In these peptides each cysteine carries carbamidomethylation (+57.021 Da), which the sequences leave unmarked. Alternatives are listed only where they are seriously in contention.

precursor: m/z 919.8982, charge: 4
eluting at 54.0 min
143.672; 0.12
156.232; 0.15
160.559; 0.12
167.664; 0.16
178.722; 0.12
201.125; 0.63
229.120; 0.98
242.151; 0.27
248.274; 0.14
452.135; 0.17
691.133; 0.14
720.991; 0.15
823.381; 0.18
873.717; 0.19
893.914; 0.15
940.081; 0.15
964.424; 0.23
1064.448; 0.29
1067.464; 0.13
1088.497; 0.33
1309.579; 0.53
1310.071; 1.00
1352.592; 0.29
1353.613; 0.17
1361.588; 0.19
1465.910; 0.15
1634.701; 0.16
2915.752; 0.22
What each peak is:
823.381	y7
1352.592	y11
964.424	y15^2
1088.497	y17^2
1309.579	y21^2
229.120	b2
1634.701	y13-H2O
201.125	a2
242.151	internal IQ
1310.071	y21^2 13C
Potential peptides:
1. DIIQGDSNDTPETDTFFQHYFMNHCNSLSSR (prob. 0.60)
Neutral mass: 3675.564 Da

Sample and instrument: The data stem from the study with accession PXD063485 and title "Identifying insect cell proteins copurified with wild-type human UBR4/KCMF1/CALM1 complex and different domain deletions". The specimen is from Trichoplusia ni. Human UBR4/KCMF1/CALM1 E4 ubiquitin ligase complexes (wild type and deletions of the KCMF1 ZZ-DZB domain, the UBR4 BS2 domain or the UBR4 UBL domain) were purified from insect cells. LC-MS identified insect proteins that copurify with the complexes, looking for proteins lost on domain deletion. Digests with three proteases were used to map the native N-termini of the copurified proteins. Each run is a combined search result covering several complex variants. Digestion protease: trypsin. Fragmentation by HCD; spectra measured on Orbitrap Exploris 480.